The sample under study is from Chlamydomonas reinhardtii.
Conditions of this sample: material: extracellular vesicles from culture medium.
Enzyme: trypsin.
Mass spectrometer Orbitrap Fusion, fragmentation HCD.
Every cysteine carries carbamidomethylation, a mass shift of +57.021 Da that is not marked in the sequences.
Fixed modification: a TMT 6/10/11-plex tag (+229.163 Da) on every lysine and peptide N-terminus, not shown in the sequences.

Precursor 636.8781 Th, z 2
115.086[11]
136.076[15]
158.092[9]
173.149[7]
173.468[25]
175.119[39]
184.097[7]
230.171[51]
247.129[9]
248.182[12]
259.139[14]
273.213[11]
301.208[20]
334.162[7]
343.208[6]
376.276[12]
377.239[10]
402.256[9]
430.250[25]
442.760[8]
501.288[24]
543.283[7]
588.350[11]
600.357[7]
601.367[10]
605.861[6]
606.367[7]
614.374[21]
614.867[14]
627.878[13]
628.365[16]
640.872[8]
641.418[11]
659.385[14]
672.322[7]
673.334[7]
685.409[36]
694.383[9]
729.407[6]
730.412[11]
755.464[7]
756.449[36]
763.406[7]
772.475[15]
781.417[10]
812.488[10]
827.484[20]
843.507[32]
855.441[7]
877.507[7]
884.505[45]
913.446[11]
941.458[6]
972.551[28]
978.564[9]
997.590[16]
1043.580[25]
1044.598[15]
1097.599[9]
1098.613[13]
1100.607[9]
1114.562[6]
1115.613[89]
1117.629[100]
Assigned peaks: 175.119 (y1), 588.350 (y6), 659.385 (y7), 772.475 (y8), 843.507 (y9), 972.551 (y10), 301.208 (b1), 430.250 (b2), 501.288 (b3), 614.374 (b4), 685.409 (b5), 756.449 (b6), 827.484 (b7), 884.505 (b8), 997.590 (b9), 158.092 (y1-NH3), 259.139 (y2-NH3), 273.213 (a1), 402.256 (a2), 627.878 (p-H2O²⁺), 628.365 (p-NH3²⁺), 230.171 (whole tag)
Peptide candidates:
  AEALAAAGLTR: 0.99
Molecular formula: C52[13C]4H98N15[15N]O17; Theoretical neutral mass: 1271.7400 Da; Explained intensity: 47%; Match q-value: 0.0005; Taxon: Chlamydomonas reinhardtii; Neutral mass: 1271.742 Da; Residues the ladder does not order: none